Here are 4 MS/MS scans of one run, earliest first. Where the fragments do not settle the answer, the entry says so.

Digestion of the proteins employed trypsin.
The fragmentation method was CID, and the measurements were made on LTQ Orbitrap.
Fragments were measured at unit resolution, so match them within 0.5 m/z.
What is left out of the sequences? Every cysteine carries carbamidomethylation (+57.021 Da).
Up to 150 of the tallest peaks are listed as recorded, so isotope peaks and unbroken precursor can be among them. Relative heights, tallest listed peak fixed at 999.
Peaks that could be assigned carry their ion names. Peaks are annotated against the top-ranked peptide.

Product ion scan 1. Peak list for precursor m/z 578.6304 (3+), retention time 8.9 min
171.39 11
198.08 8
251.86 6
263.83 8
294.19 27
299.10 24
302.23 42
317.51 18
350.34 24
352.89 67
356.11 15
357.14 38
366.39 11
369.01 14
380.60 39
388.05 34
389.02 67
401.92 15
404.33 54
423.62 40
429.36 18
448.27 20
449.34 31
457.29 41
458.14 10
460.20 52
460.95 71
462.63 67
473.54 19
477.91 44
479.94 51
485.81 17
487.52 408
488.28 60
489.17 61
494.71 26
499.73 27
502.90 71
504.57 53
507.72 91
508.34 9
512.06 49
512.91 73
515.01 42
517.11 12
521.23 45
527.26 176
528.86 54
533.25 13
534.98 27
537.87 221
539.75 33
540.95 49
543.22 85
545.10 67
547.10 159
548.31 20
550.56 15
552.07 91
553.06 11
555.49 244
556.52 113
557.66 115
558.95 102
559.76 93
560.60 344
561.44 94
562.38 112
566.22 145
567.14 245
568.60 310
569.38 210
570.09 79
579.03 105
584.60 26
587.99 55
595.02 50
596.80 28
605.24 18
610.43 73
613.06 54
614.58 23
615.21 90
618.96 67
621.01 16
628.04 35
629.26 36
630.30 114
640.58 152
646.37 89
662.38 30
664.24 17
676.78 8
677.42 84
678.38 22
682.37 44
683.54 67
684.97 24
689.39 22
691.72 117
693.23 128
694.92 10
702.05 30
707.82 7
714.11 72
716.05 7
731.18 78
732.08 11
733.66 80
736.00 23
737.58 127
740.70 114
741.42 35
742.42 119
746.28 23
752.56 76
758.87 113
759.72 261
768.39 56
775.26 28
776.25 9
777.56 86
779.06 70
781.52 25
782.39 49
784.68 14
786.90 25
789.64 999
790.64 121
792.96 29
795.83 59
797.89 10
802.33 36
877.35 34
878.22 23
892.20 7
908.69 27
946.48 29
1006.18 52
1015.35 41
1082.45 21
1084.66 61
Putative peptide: unknown
Precursor neutral mass: 1732.869 Da

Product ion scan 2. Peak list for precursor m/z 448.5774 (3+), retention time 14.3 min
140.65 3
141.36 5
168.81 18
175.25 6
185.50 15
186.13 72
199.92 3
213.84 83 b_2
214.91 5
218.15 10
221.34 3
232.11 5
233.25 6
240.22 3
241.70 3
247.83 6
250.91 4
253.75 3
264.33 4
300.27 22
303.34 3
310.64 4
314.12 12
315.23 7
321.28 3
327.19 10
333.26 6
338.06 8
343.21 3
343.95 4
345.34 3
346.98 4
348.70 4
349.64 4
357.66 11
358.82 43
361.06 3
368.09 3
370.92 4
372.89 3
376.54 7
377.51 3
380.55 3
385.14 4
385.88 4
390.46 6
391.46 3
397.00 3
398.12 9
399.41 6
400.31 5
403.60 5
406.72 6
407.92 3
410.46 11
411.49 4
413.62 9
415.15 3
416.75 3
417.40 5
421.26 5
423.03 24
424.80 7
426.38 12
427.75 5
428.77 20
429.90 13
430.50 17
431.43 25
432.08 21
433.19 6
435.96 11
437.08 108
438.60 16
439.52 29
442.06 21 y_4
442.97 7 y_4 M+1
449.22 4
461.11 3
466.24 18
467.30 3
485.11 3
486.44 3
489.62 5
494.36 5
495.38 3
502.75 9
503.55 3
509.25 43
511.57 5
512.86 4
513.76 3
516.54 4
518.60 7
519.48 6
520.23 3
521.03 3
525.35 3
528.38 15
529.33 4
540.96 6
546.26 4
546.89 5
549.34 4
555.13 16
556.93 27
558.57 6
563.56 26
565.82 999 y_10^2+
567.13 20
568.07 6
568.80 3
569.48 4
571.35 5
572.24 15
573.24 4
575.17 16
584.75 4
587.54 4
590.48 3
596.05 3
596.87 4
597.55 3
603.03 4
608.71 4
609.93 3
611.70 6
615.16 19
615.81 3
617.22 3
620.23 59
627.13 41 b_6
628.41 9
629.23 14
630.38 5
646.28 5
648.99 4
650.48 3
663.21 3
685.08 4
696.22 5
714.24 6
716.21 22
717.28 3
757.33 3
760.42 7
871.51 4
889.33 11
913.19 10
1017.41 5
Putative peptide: RGQGIDFQAPVR (0.40); ALNSIQGLDQQR via the M+1 peak (0.15); anything else (0.45)
The evidence is split between these peptides.
Precursor neutral mass: 1342.710 Da

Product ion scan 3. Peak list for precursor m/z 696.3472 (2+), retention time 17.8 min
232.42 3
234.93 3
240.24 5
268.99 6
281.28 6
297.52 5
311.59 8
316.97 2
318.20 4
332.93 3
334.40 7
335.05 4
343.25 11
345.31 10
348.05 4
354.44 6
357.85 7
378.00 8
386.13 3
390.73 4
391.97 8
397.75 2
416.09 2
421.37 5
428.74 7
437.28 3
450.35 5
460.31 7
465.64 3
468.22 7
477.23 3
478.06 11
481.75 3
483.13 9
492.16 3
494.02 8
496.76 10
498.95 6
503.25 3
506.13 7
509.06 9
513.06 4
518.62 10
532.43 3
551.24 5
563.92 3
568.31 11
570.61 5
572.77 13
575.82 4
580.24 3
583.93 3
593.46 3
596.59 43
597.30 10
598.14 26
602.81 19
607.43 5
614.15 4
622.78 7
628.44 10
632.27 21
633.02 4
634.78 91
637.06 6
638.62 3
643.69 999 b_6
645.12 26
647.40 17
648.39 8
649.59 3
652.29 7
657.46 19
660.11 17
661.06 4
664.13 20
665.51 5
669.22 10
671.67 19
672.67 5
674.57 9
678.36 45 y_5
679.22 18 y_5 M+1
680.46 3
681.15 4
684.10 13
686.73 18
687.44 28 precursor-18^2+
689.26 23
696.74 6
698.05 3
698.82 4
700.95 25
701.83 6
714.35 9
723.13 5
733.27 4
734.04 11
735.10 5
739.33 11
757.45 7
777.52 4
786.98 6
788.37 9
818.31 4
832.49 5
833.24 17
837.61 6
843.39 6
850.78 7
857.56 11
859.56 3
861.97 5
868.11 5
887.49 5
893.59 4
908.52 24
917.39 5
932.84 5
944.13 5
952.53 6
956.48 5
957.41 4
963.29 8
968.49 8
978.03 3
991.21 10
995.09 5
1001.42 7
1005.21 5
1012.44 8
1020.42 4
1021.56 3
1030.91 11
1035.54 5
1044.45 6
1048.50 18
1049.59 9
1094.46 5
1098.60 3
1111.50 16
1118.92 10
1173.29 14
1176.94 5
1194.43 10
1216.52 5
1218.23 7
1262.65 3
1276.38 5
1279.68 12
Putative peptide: DLDAEVAAERFR (0.70); anything else (0.30)
Precursor neutral mass: 1390.680 Da

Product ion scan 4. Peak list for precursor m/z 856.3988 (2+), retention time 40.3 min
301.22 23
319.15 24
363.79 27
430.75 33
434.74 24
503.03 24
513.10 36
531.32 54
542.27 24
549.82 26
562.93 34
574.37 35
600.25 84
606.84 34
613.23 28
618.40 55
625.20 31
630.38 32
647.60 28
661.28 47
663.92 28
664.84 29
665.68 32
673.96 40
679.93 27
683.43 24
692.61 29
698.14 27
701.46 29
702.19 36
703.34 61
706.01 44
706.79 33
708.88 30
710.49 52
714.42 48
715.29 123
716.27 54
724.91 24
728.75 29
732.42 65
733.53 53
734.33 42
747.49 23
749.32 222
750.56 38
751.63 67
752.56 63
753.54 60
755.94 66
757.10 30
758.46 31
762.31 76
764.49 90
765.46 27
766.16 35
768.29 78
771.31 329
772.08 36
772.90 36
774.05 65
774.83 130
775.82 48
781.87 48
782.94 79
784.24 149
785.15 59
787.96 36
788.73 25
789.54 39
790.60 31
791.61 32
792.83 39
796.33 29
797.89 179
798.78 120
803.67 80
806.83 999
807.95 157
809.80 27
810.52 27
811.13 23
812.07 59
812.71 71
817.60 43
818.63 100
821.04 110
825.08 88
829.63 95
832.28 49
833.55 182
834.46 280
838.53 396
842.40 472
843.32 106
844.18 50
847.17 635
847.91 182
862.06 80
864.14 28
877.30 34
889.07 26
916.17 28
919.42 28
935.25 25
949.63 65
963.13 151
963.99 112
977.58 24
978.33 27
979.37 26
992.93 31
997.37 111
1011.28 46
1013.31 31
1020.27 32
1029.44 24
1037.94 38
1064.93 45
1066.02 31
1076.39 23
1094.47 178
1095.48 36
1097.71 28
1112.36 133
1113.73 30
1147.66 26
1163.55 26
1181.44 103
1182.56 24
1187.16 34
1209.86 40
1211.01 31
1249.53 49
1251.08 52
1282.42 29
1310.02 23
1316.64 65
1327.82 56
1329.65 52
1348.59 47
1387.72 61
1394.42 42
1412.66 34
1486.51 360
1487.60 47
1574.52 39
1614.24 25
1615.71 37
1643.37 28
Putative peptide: no reliable match
Precursor neutral mass: 1710.783 Da